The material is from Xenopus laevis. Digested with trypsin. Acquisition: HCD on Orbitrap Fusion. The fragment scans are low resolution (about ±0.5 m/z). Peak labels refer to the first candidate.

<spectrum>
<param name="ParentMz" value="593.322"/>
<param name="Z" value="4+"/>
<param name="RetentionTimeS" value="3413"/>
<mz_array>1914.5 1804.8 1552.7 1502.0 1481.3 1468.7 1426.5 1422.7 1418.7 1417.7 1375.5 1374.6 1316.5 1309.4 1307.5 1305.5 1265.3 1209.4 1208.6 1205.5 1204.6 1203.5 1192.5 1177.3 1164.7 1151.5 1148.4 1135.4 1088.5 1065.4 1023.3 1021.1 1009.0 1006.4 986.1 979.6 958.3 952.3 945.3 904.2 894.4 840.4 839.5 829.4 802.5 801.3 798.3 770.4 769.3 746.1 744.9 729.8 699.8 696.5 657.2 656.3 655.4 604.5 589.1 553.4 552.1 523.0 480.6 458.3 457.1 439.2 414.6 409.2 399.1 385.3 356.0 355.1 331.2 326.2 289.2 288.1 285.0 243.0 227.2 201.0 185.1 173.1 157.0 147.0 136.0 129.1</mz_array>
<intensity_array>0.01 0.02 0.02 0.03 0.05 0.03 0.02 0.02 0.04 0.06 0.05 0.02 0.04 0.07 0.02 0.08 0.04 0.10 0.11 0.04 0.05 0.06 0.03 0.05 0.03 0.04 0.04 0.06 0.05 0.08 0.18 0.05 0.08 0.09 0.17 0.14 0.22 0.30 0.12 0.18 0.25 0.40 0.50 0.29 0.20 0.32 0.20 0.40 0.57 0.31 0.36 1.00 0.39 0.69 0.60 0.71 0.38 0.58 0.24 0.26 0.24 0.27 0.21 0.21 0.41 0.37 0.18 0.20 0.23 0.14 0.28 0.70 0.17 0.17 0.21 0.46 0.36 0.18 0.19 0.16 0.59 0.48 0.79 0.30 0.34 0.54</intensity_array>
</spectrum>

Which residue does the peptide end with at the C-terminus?
Lysine, K.

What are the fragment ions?
129.1 is y1-H2O, 136.0 is Imm-Y, 147.0 is y1, 157.0 is a2, 185.1 is b2, 201.0 is y2-NH3 or b4++, 285.0 is y5++, 331.2 is y3, 385.3 is y7++, 552.1 is y5-NH3, 589.1 is prec-H2O++++, 656.3 is y6, 696.5 is b12++, 729.8 is y19+++, 744.9 is b13++, 769.3 is y7, 801.3 is b14++, 904.2 is y16++, 952.3 is b17++, 979.6 is y9, 1192.5 is y11-NH3, 1374.6 is b12-NH3

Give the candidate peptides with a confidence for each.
{"ALTDYKAELRDDPIISTHLAK": "99%"}

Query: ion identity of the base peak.
The m/z 729.8 peak is y19+++, meaning the last 19 residues (TDYKAELRDDPIISTHLAK), charge 3+.

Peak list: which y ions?
y1, y3, y5, y6, y7, y9, y16 and y19.